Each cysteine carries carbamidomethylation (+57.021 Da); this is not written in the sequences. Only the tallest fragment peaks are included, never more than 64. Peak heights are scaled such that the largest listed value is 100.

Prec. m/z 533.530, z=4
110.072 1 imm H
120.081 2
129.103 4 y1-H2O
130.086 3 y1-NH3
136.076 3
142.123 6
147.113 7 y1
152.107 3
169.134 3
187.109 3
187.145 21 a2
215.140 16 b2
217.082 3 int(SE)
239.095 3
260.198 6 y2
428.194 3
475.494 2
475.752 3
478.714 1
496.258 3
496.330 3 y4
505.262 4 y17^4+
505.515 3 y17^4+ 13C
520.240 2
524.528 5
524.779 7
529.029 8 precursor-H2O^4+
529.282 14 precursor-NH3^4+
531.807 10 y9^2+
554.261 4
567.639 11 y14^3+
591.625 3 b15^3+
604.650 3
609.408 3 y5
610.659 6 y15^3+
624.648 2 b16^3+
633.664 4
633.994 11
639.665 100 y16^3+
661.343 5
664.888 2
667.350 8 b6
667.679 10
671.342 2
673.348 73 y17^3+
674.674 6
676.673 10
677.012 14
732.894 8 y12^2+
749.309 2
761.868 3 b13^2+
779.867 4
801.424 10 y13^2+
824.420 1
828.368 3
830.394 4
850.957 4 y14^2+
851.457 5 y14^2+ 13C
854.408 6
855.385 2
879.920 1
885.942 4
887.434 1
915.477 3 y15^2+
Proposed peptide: LTSEVHMRDPNNQLHVIK
Reliability: very likely
Mods: none
Chemical formula: C91H151N29O28S
Organism: Homo sapiens

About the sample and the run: Organism of origin: Homo sapiens. Digestion was done with trypsin. The fragmentation method was HCD.